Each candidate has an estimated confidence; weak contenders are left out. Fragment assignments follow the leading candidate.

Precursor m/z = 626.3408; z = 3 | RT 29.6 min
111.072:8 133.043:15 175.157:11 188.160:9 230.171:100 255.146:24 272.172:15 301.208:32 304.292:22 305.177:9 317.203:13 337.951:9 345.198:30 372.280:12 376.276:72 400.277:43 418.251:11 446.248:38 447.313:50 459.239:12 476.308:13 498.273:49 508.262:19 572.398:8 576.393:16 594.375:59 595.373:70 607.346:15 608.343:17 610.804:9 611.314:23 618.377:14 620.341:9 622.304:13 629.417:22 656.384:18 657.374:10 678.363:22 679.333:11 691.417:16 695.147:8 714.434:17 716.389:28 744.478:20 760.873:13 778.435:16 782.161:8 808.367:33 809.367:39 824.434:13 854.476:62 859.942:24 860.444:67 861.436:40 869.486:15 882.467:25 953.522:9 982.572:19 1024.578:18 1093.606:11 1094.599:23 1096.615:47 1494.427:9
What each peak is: y1 = 376.276; y3 = 572.398; y4 = 629.417; y7^2 = 498.273; y9^2 = 611.314; y11^2 = 716.389; b1 = 317.203; b2 = 446.248; b4 = 656.384; b6 = 882.467; a2 = 418.251; prec-H2O^3 = 620.341; tag ion = 230.171
Assignment: [TMT6plex]-SEPIPETNEGPVK[TMT6plex], carrying a sodium ion in place of a proton (+21.982 Da) at an undetermined site, 0.90
Precursor neutral mass: 1876.001 Da

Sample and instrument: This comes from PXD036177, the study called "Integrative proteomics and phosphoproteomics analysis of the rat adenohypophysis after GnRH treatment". Species sampled: Rattus norvegicus. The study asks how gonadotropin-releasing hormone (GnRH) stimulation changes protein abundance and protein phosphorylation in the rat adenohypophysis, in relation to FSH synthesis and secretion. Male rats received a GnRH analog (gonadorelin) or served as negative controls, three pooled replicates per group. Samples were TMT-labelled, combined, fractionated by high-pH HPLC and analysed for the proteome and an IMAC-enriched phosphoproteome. Experimental condition: material: adenohypophysis; multiplexed conditions: negative control and GnRH (gonadorelin) treated. The enzyme used for digestion was trypsin. For these measurements the instrument was Q Exactive HF and fragmentation was done by HCD.